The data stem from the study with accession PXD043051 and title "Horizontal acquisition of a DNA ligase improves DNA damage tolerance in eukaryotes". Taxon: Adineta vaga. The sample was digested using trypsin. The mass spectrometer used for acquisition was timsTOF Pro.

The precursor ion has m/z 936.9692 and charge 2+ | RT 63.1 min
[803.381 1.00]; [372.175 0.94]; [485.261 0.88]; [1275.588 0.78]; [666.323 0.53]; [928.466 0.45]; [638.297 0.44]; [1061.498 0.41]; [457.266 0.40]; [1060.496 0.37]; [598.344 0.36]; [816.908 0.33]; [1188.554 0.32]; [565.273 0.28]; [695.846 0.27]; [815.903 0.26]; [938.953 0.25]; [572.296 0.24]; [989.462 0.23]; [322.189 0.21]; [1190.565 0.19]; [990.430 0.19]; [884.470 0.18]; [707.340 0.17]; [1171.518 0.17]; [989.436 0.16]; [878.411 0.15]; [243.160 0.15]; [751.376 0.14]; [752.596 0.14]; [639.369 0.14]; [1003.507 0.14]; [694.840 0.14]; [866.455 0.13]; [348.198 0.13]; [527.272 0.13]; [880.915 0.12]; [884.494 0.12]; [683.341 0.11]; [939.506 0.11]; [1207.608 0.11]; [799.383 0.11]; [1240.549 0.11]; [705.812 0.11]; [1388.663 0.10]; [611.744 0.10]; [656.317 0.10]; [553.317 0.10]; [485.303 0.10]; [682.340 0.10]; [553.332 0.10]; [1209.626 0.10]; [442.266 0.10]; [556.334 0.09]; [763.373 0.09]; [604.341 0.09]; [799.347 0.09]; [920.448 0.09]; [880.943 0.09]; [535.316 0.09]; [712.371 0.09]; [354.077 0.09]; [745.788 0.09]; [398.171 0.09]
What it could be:
- LEELISQAWHTNEFR, 99%
PTMs: none; Error: +3.9 ppm; Intensity explained: 60%; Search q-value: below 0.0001; Neutral mass: 1871.924 Da; Order taken from the database: L1-E2, N12-E13, F14-R15
Fragment ions: y2 322.189, b3 372.175, int. LISQ 442.266, a4 457.266, b4 485.261, y4 565.273, b5 598.344, y10^2 638.297, y5 666.323, y11^2 694.840, y12^2 751.376, y6 803.381, y13^2 815.903, b8-H2O 866.455, b8 884.470, y7 989.462, y8 1060.496, y8 iso1 1061.498, y9-NH3 1171.518, y9 1188.554, b10 1207.608, y10 1275.588, y11 1388.663